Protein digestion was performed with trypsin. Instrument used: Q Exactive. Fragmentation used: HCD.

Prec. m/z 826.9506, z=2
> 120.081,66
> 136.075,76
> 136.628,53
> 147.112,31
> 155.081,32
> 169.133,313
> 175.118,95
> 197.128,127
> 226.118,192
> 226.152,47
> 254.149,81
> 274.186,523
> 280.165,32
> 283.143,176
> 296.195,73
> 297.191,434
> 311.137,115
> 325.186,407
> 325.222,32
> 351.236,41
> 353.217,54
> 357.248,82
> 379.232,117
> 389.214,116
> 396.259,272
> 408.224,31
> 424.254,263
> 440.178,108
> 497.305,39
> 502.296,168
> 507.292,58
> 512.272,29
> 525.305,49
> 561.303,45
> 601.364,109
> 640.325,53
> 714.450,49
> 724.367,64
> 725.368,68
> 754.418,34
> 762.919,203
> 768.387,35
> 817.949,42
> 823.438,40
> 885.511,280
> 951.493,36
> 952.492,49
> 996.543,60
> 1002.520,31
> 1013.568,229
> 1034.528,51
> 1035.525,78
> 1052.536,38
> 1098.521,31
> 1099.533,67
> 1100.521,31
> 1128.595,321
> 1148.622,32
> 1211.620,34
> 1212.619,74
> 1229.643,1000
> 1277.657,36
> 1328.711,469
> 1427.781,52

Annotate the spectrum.
155.081 (internal GP), 169.133 (internal PV-CO), 175.118 (y1), 197.128 (internal PV), 226.118 (b3), 254.149 (internal GPV), 274.186 (y2), 296.195 (internal PVV), 297.191 (a4), 325.186 (b4), 353.217 (internal GPVV), 389.214 (y3), 396.259 (a5), 424.254 (b5), 497.305 (a6), 502.296 (y4), 507.292 (y9^2+), 512.272 (internal PVVTD), 525.305 (b6), 601.364 (y5), 640.325 (b7), 714.450 (y6), 762.919 (y14^2+), 768.387 (b8), 817.949 (precursor-H2O^2+), 885.511 (y8), 996.543 (y9-NH3), 1013.568 (y9), 1034.528 (b11-H2O), 1052.536 (b11), 1128.595 (y10), 1212.619 (y11-NH3), 1229.643 (y11), 1328.711 (y12), 1427.781 (y13)

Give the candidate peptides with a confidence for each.
- AGPVVTDQGNLVLDVR | 99%

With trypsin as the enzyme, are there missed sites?
None.